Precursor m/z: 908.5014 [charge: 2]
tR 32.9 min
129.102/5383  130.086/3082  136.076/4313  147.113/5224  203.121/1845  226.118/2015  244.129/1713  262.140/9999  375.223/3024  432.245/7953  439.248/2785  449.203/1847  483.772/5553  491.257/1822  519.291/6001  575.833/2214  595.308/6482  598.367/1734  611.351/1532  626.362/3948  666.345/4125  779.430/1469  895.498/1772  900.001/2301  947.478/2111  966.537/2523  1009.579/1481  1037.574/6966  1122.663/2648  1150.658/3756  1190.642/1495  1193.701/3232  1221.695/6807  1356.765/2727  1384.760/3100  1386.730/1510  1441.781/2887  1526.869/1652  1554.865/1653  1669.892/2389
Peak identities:
y1-18	129.10
y1-17	130.09
imm(Y)	136.08
y1	147.11
y2-18	244.13
y2	262.14
y3	375.22
y4	432.25
b8-18^2	439.25
int. YGLD	449.20
b9^2	483.77
b10^2	519.29
b11^2	575.83
y5	595.31
a5	598.37
b12^2	611.35
b5	626.36
y6	666.35
y7	779.43
b8	895.50
b9	966.54
a10	1009.58
b10	1037.57
a11	1122.66
b11	1150.66
y12	1190.64
a12	1193.70
b12	1221.70
a13	1356.77
b13	1384.76
b14	1441.78
a15	1526.87
b15	1554.87
b16	1669.89
Interpretation: RIINEPTAAALAYGLDK, 0.99
Modifications: none
Precursor mass error: -0.4 ppm
Intensity explained: 91%
Organism: Aliivibrio salmonicida
Neutral mass: 1814.988 Da
Residues the ladder does not order: R1-E5, P6-A8

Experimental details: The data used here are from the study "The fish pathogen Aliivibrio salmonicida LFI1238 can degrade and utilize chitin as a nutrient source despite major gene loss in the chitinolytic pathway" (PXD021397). Derived from Aliivibrio salmonicida LFI1238. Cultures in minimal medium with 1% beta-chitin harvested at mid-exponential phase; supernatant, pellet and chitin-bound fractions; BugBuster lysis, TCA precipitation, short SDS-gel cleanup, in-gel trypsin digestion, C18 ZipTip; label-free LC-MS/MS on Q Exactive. Conditions of this sample: strain: LFI1238; medium: minimal medium with 1% beta-chitin as sole carbon source; time: mid-exponential phase. Digestion was done with trypsin. Instrument: Q Exactive, HCD.